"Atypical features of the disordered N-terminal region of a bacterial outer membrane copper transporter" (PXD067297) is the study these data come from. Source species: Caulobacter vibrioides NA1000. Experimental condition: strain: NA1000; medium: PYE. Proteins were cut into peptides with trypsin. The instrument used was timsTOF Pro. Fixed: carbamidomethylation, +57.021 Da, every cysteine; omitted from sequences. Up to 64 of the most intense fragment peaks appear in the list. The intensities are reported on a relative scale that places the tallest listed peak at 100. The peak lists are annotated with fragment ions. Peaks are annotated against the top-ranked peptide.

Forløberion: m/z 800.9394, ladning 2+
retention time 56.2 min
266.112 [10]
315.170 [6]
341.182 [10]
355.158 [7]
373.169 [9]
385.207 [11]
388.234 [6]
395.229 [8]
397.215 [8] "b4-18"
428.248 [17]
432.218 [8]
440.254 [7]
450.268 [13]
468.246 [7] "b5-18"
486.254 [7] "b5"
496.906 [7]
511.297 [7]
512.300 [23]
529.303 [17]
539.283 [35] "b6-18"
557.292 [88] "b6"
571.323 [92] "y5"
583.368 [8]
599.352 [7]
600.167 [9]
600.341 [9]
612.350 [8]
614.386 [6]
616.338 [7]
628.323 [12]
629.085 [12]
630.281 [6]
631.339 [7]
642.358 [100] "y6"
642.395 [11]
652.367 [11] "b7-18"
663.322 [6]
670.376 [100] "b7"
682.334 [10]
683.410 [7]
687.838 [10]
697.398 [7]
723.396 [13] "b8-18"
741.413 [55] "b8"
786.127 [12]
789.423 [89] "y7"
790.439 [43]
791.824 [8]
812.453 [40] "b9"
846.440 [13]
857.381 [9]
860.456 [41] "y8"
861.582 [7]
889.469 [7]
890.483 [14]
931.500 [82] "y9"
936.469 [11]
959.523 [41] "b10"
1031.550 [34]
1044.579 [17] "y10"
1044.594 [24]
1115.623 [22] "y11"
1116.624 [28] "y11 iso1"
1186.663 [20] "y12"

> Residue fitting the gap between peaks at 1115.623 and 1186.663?
The peaks are 71.040 apart, matching alanine (A) with residue mass 71.037.

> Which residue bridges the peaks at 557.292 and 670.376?
The gap equals 113.084 and corresponds to leucine or isoleucine (L/I), which has a residue mass of 113.084.

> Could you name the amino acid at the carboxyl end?
It is arginine (R).

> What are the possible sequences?
ETALAALAAFAPIEGR
ID confidence: very strong

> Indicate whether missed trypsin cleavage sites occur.
No missed sites.

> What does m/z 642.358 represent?
You are looking at y6 at m/z 642.358, which corresponds to the last 6 residues (APIEGR), charge 1+.

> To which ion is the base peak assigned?
The annotation at m/z 670.376 is b7, which stands for the first 7 residues (ETALAAL), charge 1+.